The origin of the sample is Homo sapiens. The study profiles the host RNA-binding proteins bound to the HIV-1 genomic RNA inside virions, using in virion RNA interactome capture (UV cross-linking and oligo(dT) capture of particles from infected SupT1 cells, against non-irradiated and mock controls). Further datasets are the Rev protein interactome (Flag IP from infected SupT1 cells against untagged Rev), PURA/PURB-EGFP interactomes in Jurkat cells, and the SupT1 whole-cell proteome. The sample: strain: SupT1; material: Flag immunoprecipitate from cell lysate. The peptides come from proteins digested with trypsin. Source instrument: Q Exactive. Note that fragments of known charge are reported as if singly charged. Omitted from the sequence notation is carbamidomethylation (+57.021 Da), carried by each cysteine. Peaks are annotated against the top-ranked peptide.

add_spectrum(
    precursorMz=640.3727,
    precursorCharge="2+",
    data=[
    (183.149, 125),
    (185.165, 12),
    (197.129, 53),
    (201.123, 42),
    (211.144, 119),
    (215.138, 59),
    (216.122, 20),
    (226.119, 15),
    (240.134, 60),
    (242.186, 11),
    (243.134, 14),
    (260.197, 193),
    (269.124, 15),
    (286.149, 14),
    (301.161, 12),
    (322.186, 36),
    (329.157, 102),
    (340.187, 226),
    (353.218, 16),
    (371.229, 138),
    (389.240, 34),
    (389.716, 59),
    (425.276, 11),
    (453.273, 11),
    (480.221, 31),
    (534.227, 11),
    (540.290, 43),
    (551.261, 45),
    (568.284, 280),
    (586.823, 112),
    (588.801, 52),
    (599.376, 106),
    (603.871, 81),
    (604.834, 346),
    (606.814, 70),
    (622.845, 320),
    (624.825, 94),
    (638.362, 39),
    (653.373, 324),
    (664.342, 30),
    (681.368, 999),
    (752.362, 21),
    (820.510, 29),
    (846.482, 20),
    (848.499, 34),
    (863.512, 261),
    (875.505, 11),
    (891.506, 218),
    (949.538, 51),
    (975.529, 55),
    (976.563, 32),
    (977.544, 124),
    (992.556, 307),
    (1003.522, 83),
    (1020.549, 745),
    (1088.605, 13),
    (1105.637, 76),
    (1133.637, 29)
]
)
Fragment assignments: 183.149 (int. IP-CO), 211.144 (int. IP), 215.138 (int. IE-CO), 240.134 (int. PAA), 242.186 (y2-H2O), 243.134 (int. IE), 260.197 (y2), 301.161 (a2), 329.157 (b2), 340.187 (int. PIE), 353.218 (int. PAAI), 371.229 (y3-H2O), 389.240 (y3), 389.716 (b7++), 453.273 (int. IPIE), 480.221 (b4-NH3), 540.290 (a5), 551.261 (b5-NH3), 568.284 (b5), 599.376 (y5), 653.373 (a6), 664.342 (b6-NH3), 681.368 (b6), 863.512 (a8), 891.506 (b8), 992.556 (a9), 1003.522 (b9-NH3), 1020.549 (b9), 1105.637 (a10), 1133.637 (b10)
Leading candidate: (carb)-ERPAAIPIEIK - about even, 60% or something else - about even, 40%
Observed mass: 1278.731 Da